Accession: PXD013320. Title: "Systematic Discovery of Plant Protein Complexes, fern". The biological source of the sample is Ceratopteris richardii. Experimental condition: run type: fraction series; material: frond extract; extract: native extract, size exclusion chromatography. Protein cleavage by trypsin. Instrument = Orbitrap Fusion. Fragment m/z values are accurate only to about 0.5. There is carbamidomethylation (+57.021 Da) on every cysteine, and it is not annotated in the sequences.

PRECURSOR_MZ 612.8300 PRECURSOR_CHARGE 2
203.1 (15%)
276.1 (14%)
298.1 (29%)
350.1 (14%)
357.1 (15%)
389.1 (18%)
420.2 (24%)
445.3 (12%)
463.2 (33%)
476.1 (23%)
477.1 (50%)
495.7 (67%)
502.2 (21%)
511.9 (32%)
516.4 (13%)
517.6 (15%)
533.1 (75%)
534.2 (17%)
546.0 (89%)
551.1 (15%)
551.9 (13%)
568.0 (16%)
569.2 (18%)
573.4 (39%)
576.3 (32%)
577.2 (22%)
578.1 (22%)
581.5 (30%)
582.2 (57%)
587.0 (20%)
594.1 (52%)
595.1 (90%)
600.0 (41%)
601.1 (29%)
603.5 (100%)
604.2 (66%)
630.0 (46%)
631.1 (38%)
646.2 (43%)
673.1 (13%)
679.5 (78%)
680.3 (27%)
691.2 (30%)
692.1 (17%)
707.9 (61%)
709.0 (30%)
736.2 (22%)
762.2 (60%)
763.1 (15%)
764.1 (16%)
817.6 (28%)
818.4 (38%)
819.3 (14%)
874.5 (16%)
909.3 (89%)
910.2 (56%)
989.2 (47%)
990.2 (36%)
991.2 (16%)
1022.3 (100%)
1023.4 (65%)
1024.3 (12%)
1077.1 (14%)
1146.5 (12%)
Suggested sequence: TTLFMELIEK
Confidence in the match: 99%
Theoretical neutral mass: 1223.6472 Da | Precursor mass error: -1.4 ppm | Share of listed intensity explained: 31% | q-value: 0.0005 | Neutral mass: 1223.645 Da
Peak labels:
276.1,y2 +EK
389.1,y3 +I
502.2,y4 +L
762.2,y6 +ME
909.3,y7 +F
1022.3,y8 +L
511.9,y8++
203.1,b2 +TT
463.2,b4 +LF
594.1,b5 +M
298.1,b3-H2O
603.5,prec-H2O++
763.1,y6 isotope
910.2,y7 isotope
1023.4,y8 isotope